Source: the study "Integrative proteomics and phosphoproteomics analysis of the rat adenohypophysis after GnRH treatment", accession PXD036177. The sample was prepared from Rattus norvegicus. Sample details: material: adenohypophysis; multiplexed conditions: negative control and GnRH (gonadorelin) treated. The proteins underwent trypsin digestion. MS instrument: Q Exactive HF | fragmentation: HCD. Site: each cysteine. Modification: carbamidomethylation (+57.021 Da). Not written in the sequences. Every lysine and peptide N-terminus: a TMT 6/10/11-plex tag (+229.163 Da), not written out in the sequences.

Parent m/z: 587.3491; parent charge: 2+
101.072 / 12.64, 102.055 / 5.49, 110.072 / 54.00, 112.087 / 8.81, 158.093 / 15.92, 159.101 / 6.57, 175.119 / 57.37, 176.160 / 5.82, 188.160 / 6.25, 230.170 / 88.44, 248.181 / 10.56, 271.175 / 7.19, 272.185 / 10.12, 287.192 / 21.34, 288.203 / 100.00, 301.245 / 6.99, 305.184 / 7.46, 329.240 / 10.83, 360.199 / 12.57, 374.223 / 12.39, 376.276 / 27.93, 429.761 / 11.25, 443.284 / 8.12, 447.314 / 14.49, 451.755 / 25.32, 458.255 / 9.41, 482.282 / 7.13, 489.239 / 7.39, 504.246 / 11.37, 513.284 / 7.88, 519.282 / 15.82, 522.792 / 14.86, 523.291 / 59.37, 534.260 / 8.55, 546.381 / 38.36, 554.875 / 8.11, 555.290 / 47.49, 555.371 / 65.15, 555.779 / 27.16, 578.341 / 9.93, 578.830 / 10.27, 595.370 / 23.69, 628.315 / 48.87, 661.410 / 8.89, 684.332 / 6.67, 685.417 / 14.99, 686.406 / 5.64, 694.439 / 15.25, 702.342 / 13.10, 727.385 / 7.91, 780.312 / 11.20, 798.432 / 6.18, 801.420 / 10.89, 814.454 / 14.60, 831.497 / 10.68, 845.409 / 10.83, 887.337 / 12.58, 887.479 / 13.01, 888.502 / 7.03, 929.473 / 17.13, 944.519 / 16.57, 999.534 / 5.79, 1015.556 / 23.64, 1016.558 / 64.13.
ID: GPEDVAK
How sure: 0.98
Calculated mass: 1172.6807 Da
Mass error: +2.5 ppm
Source protein: Isoleucine--tRNA ligase, cytoplasmic (Iars1, F1LS86)
Taxon: Rattus norvegicus
Observed mass: 1172.684 Da
Residues the ladder does not order: P2-E3
Explained peaks: 376.276 [y1] | 447.314 [y2] | 546.381 [y3] | 661.410 [y4] | 287.192 [b1] | 513.284 [b3] | 628.315 [b4] | 727.385 [b5] | 578.341 [precursor-H2O^2] | 578.830 [precursor-NH3^2] | 102.055 [E immonium] | 230.170 [cleaved tag]